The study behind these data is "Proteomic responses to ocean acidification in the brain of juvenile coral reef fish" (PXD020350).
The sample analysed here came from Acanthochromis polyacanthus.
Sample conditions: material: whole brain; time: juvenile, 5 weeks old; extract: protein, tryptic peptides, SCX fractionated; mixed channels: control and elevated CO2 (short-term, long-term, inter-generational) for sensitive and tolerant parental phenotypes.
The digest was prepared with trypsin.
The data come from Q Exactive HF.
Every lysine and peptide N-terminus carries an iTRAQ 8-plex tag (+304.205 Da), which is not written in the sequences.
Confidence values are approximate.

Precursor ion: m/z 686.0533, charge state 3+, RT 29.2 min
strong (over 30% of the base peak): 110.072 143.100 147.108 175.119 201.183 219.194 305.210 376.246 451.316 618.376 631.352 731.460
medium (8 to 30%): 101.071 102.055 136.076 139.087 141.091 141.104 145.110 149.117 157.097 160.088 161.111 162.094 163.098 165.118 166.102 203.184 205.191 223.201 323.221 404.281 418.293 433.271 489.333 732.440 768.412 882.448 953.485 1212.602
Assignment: ALELISTAANHSNAAIR, very strong
Modified residues: only the fixed ones
Chemical formula: C81[13C]7H150N27[15N]O28
Monoisotopic mass: 2055.1380 Da
Precursor mass error: +0.1 ppm
Matched intensity: 40%
Protein's organism: Acanthochromis polyacanthus
Measured neutral mass: 2055.138 Da
Peak assignments: 110.07: H immonium, 175.12: y1, 618.38: b3, 731.46: b4, 376.25: b1, 305.21: intact tag, 631.35: y6, 953.49: y9, 768.41: y7, 882.45: y8, 1212.60: y12, 102.06: E immonium, 489.33: b2